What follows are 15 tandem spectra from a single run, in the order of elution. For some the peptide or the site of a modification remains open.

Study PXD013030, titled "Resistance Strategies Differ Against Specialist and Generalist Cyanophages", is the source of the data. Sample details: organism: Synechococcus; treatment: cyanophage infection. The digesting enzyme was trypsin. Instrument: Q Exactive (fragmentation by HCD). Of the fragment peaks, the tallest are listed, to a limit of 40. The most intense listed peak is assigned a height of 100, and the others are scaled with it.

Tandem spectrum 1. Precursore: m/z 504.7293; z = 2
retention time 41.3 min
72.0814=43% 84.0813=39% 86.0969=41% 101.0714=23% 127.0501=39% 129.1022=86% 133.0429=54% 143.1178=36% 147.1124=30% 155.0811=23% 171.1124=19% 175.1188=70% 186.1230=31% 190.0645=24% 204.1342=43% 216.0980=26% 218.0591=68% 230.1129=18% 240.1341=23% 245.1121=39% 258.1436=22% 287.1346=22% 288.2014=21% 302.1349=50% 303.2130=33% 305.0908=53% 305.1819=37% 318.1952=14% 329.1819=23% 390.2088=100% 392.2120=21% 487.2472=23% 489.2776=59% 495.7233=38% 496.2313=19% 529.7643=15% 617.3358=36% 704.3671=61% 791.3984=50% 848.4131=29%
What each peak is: 175.12 (y1); 390.21 (y3); 489.28 (y4); 617.34 (y5); 704.37 (y6); 791.40 (y7); 848.41 (y8); 218.06 (b2); 305.09 (b3); 133.04 (a1); 190.06 (a2); 495.72 (prec-H2O++); 216.10 (int SQ); 72.08 (Imm-V); 101.07 (Imm-Q)
Best match: C(+57.02)GSSQVSQR (almost certain)
Calculated mass: 1007.4454 Da
Peptide ends: one end was not made by the enzyme

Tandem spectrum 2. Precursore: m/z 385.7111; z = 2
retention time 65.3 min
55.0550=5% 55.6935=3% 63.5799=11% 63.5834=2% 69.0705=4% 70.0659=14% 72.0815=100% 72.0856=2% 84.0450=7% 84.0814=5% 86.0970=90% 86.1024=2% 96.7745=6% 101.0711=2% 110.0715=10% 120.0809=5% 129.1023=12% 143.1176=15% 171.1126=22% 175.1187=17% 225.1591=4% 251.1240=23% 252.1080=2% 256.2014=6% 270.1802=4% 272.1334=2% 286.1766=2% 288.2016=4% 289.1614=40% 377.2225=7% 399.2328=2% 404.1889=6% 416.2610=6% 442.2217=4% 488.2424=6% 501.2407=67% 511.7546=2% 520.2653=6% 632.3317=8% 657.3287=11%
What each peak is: 175.12 (y1); 289.16 (y2); 404.19 (y3); 501.24 (y4); 251.12 (y4++); 657.33 (y6); 171.11 (b2); 270.18 (b3); 272.13 (y2-NH3); 143.12 (a2); 70.07 (Imm-P); 72.08 (Imm-V); 86.10 (Imm-L/I)
Best match: LGVPDNR (almost certain)
Calculated mass: 769.4083 Da
Peptide ends: one end was not made by the enzyme

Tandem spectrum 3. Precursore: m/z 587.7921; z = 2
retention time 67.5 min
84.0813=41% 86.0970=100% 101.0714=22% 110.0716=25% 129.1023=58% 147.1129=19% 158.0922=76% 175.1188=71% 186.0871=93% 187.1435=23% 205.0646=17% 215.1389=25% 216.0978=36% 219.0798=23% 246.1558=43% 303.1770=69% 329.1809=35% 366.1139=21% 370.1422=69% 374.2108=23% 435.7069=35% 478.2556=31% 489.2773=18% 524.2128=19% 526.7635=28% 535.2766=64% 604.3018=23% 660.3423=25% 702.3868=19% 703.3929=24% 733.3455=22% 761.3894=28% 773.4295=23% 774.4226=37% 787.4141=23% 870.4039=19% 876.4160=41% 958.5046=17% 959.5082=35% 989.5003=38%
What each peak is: 175.12 (y1); 660.34 (y6); 761.39 (y7); 876.42 (y8); 989.50 (y9); 186.09 (b2); 158.09 (a2); 86.10 (Imm-L/I); 101.07 (Imm-Q)
Best match: (+57.02)-GALDTSGVQNR (more likely than not)

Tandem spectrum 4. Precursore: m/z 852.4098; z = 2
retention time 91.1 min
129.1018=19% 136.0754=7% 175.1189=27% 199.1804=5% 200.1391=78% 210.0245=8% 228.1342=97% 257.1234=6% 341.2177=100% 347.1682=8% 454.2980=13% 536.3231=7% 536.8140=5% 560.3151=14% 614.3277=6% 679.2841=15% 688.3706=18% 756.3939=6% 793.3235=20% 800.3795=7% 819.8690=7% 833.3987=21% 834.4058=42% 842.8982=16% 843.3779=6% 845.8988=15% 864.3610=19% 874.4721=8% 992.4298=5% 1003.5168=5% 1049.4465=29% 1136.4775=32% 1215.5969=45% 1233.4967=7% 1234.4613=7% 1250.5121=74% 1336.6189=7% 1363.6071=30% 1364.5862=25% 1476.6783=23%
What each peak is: 175.12 (y1); 347.17 (y3); 679.28 (y6); 793.32 (y7); 864.36 (y8); 992.43 (y9); 1049.45 (y10); 1136.48 (y11); 1250.51 (y12); 1363.61 (y13); 1476.68 (y14); 228.13 (b2); 341.22 (b3); 454.30 (b4); 1233.50 (y12-NH3); 200.14 (a2); 257.12 (int GQA)
Best match: (+57.02)-AVLINSGQANAC(+57.02)TGDR (more likely than not)

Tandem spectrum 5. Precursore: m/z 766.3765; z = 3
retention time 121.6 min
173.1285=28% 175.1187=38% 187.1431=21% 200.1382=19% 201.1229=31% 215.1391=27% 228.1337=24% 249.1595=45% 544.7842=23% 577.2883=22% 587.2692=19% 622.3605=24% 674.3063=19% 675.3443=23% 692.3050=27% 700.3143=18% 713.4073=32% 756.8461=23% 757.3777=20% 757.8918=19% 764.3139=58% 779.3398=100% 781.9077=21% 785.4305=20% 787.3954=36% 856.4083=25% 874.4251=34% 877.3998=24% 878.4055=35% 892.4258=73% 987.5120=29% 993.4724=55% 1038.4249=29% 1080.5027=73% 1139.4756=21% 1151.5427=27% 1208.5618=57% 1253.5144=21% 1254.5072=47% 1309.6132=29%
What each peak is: 577.29 (y5); 692.31 (y6); 779.34 (y7); 892.43 (y8); 993.47 (y9); 1080.50 (y10); 1151.54 (y11); 1208.56 (y12); 1309.61 (y13); 587.27 (b6); 674.31 (b7); 787.40 (b8); 874.43 (b9); 987.51 (b10); 544.78 (b11++); 856.41 (b9-H2O); 173.13 (int SI-CO); 187.14 (int IT-CO); 201.12 (int SI); 215.14 (int IT)
Best match: GSGKEQSISITGASTLSDSEVDK picked at isotope +1 (almost certain)
Calculated mass: 2295.1078 Da

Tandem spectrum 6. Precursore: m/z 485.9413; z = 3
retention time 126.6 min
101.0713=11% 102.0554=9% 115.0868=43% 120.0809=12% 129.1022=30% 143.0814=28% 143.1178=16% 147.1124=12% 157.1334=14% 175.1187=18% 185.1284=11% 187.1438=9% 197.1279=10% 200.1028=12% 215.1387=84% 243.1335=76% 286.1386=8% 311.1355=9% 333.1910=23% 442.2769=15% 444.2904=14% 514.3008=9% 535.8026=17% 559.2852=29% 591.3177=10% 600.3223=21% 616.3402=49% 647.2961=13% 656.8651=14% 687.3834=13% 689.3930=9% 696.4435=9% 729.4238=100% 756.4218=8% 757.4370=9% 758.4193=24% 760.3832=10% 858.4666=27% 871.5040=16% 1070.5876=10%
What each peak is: 175.12 (y1); 514.30 (y10++); 101.07 (a1); 102.06 (Imm-E)
Best match: QLADLVEGRGAGLR picked at isotope +1 (about even)

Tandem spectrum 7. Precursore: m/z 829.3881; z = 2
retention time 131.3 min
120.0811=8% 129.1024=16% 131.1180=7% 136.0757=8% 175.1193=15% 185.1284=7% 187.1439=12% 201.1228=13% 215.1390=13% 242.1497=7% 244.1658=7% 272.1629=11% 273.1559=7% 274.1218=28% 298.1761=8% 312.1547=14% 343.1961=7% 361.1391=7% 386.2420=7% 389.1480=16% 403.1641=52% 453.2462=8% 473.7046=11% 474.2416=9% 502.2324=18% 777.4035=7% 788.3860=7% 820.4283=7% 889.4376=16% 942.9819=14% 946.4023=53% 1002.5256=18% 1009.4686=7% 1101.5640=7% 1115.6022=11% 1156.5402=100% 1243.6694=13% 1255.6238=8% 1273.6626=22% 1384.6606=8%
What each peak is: 175.12 (y1); 946.40 (y8); 473.70 (y8++); 1156.54 (y10); 1384.66 (y12); 274.12 (b2); 403.16 (b3); 502.23 (b4); 389.15 (int C(+57.02)EV)
Best match: LC(+57.02)EVPIPC(+57.02)NDDAVR (highly likely)
Calculated mass: 1656.7600 Da
Peptide ends: one end was not made by the enzyme

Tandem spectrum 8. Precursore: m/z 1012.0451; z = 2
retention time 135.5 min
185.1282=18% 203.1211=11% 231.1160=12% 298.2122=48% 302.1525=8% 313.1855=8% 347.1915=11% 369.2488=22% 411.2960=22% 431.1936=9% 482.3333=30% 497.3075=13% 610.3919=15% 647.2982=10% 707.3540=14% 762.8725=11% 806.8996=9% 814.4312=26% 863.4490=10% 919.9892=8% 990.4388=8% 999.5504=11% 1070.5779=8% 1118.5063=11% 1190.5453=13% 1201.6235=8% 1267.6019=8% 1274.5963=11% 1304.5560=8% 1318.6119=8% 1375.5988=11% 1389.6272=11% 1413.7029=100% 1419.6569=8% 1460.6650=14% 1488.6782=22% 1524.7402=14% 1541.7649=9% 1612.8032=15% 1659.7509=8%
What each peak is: 347.19 (y3); 814.43 (y7); 999.55 (y9); 1070.58 (y10); 1201.62 (y11); 1413.70 (y13); 707.35 (y13++); 1541.76 (y14); 1612.80 (y15); 806.90 (y15++); 863.45 (y16++); 919.99 (y17++); 185.13 (b2); 298.21 (b3); 411.30 (b4); 482.33 (b5); 610.39 (b6); 1524.74 (y14-NH3); 762.87 (y14-NH3++); 313.19 (int LAQ)
Best match: AIILAQPDMAGKPAE(+57.02)IAEK (more likely than not)

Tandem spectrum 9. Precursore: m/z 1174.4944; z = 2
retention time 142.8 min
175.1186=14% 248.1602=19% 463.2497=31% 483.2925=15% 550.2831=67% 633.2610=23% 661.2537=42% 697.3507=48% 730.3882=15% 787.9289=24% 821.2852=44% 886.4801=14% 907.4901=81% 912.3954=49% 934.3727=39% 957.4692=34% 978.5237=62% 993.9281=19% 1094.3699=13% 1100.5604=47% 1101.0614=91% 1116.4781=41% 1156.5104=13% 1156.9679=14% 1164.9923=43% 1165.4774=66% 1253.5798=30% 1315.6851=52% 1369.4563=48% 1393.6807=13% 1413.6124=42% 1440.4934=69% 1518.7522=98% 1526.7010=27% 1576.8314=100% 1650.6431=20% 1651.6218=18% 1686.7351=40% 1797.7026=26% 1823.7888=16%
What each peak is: 248.16 (y2); 463.25 (y4); 550.28 (y5); 697.35 (y6); 907.49 (y8); 978.52 (y9); 1253.58 (y11); 1413.61 (y12); 1526.70 (y13); 1686.74 (y14); 1823.79 (y15); 912.40 (y15++); 993.93 (y16++); 1116.48 (y19++); 661.25 (b6); 821.29 (b7); 934.37 (b8); 1369.46 (b11); 1440.49 (b12); 1650.64 (b14); 1797.70 (b15); 633.26 (a6); 1164.99 (prec-H2O++); 1165.48 (prec-NH3++)
Best match: DSGTYHC(+57.02)IC(+57.02)C(+57.02)DAPLFSSQTK picked at isotope +1 (almost certain)
Calculated mass: 2345.9715 Da

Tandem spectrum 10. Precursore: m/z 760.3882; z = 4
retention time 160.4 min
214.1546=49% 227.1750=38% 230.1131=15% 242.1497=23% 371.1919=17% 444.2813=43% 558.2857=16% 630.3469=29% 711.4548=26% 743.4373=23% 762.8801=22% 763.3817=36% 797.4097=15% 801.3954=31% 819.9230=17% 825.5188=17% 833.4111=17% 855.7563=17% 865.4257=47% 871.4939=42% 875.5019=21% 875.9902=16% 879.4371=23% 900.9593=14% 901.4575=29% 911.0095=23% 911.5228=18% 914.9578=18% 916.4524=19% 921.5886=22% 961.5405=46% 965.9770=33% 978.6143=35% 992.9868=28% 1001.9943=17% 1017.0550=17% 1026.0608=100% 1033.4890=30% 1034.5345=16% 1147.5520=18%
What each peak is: 444.28 (y4); 630.35 (y6); 743.44 (y7); 871.49 (y9); 801.40 (b14++); 865.43 (b15++); 914.96 (b16++); 1001.99 (b18++); 1147.55 (b21++); 916.45 (y18-NH3++); 992.99 (b18-H2O++); 242.15 (int GAL); 371.19 (int ALAD)
Best match: LRAPM(+15.99)FNADRVNAEQVSSYGALADPSLK picked at isotope +2 (highly likely); LRAP(+15.99)MFNADRVNAEQVSSYGALADPSLK picked at isotope +2 (less likely)
Calculated mass: 3035.5135 Da

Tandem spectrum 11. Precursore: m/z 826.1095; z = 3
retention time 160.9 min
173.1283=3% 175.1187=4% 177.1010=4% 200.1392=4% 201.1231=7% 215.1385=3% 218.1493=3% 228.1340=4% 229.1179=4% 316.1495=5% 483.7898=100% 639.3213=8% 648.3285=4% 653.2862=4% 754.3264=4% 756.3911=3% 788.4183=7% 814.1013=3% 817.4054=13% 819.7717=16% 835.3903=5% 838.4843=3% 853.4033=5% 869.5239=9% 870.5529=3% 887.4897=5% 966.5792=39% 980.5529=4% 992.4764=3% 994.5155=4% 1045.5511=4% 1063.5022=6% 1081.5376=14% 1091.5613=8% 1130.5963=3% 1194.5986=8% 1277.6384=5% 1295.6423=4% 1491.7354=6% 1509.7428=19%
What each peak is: 218.15 (y2); 869.52 (y8); 966.58 (y9); 483.79 (y9++); 980.55 (y18++); 653.29 (b6); 754.33 (b7); 853.40 (b8); 1081.54 (b10); 1194.60 (b11); 1295.64 (b12); 648.33 (b12++); 1509.74 (b14); 200.14 (y2-H2O); 201.12 (y2-NH3); 835.39 (b8-H2O); 1063.50 (b10-H2O); 1277.64 (b12-H2O); 639.32 (b12-H2O++); 1491.74 (b14-H2O); 819.77 (prec-H2O+++); 215.14 (int IT); 229.12 (int ID); 316.15 (int TVD)
Best match: ESGLEHTVIDITVDPPSRPTLAK picked at isotope +1 (highly likely)
Calculated mass: 2474.3017 Da

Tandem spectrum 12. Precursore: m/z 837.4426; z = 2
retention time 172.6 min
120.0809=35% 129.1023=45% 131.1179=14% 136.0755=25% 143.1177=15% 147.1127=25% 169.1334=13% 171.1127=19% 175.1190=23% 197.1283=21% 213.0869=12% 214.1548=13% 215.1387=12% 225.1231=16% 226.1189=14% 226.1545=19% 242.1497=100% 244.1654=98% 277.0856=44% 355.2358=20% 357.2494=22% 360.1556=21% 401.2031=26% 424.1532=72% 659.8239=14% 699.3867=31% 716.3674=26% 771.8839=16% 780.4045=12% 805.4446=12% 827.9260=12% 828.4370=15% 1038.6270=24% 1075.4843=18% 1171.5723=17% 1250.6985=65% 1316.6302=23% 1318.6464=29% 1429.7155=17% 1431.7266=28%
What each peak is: 147.11 (y1); 244.17 (y2); 357.25 (y3); 805.44 (y7); 1171.57 (y10); 1318.65 (y11); 659.82 (y11++); 1431.73 (y12); 716.37 (y12++); 242.15 (b2); 355.24 (b3); 1316.63 (b11); 1429.72 (b12); 129.10 (y1-H2O); 226.15 (y2-H2O); 771.88 (y13-NH3++); 225.12 (b2-NH3); 214.15 (a2); 827.93 (prec-H2O++); 120.08 (Imm-F)
Best match: IQIFDNHSFVDLPK picked at isotope +1 (almost certain)
Calculated mass: 1671.8621 Da

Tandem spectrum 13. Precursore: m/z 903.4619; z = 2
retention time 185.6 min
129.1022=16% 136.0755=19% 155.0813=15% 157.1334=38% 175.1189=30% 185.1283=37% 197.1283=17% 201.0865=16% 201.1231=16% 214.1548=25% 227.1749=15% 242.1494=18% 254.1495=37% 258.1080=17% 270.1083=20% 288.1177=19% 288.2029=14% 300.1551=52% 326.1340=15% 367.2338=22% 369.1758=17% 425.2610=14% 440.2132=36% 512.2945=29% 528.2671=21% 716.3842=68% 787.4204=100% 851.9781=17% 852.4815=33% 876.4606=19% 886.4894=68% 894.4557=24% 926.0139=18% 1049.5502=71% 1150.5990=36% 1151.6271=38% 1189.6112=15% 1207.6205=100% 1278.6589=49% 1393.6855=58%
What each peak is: 175.12 (y1); 288.20 (y2); 425.26 (y3); 512.29 (y4); 716.38 (y6); 787.42 (y7); 886.49 (y8); 1049.55 (y9); 1150.60 (y10); 1207.62 (y11); 1278.66 (y12); 1393.69 (y13); 185.13 (b2); 300.16 (b3); 528.27 (b5); 1189.61 (y11-H2O); 157.13 (a2); 894.46 (prec-H2O++); 136.08 (Imm-Y)
Best match: ALS(+27.99)IDAGTYVAGFSHLR (highly likely)
Calculated mass: 1804.9108 Da

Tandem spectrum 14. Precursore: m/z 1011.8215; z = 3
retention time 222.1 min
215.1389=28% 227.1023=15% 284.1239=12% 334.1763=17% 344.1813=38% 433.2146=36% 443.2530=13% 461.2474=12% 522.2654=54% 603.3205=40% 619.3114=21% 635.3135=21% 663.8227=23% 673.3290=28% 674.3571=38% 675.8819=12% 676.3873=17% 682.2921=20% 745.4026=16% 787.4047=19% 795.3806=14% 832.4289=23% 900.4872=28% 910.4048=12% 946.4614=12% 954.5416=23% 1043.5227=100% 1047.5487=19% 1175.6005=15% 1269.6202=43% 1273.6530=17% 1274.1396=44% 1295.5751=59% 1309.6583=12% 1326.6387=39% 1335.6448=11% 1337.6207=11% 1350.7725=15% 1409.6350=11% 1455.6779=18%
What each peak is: 433.21 (y4); 603.32 (y6); 674.36 (y7); 745.40 (y8); 832.43 (y9); 946.46 (y10); 1043.52 (y11); 522.27 (y11++); 1269.62 (y13); 635.31 (y13++); 1326.64 (y14); 663.82 (y14++); 1455.68 (y15); 334.18 (b3); 619.31 (b6); 787.40 (b8); 900.49 (b9); 1047.55 (b10); 1175.60 (b11); 1335.64 (b12); 227.10 (int PE); 284.12 (int DPA)
Best match: YGILGDPALFQC(+57.02)LEEGPEPNSAAGLGNSR picked at isotope +1 (almost certain)
Calculated mass: 3031.4345 Da

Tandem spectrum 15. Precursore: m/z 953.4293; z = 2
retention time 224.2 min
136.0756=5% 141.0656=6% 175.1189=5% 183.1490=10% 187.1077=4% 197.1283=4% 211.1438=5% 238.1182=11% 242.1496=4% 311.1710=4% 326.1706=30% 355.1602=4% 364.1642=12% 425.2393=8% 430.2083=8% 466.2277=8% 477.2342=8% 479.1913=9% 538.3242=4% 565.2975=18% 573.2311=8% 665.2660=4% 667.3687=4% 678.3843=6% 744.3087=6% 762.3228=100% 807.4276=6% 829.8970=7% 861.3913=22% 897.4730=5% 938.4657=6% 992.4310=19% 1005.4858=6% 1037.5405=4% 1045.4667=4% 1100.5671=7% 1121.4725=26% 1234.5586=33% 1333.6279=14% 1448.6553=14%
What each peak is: 364.16 (y3); 479.19 (y4); 665.27 (y5); 762.32 (y6); 861.39 (y7); 992.43 (y8); 1121.47 (y9); 1234.56 (y10); 1333.63 (y11); 1448.66 (y12); 573.23 (b5); 1045.47 (b9); 744.31 (y6-H2O); 197.13 (int VP)
Best match: AC(+57.02)P(+15.99)LDVLEMVPWDGC(+57.02)K (about even)